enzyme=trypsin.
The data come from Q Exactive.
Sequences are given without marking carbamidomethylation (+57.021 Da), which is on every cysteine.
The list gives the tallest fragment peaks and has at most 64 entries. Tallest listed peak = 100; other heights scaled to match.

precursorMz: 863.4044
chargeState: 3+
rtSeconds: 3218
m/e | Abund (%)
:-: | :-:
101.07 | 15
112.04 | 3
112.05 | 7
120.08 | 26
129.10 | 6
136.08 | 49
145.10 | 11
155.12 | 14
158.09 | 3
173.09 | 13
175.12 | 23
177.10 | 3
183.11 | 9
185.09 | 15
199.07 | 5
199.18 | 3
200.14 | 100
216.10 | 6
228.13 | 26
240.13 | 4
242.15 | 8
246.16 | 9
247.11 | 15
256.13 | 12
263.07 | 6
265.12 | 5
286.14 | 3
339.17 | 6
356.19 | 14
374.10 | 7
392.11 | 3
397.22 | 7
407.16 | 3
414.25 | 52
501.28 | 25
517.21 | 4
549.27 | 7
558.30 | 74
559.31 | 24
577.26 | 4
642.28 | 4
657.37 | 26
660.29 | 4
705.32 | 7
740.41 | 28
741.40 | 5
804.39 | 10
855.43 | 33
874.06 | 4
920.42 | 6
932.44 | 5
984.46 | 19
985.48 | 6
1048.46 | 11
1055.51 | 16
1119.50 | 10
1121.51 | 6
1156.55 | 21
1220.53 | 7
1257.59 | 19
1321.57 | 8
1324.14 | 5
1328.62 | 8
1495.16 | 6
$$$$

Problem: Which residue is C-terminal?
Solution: It is arginine (R).

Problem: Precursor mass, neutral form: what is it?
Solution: From (m/z − 1.00728) × 3 we get 2587.191 Da.

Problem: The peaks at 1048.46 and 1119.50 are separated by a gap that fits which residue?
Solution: The match is alanine (A): gap 71.04, residue mass 71.04.

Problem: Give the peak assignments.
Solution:
101.07,Q immonium
120.08,F immonium
136.08,Y immonium
145.10,int TA-CO
158.09,y1-NH3+
173.09,int TA
175.12,y1+
185.09,int SP
200.14,a2+
216.10,int QS
228.13,b2+
240.13,int PAA
242.15,int IQ
246.16,y2+
247.11,int YT-H2O
256.13,int SPA
263.07,int DM[+15.9949]
265.12,int YT
286.14,int DGI
339.17,b3-NH3+
356.19,b3+
374.10,int EDM[+15.9949]-H2O
392.11,int EDM[+15.9949]
397.22,y4-NH3+
407.16,int SGFD
414.25,y4+
501.28,y5+
558.30,y6+
657.37,y7+
804.39,y8+
855.43,y9-CH4SO+
932.44,b9+
1048.46,y10+
1055.51,y11-CH4SO+
1119.50,y11+
1156.55,y12-CH4SO+

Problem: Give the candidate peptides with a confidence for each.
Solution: NIQSGFDGIYTATTAEDM[+15.9949]VGSPAAR (prob. 99%)

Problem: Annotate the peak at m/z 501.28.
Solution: That's y5+ at m/z 501.28, in other words the last 5 residues (SPAAR), charge 1+.

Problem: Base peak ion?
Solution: The peak at m/z 200.14 comes from a2+, that is, the first 2 residues (NI), charge 1+, minus CO.

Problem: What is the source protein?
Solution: Endo-1,4-beta-xylanase (TPE_0521, S5ZKA9, Treponema pedis), residues 68 to 92.

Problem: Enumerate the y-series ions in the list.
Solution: y1, y2, y4, y5, y6, y7, y8, y10 and y11.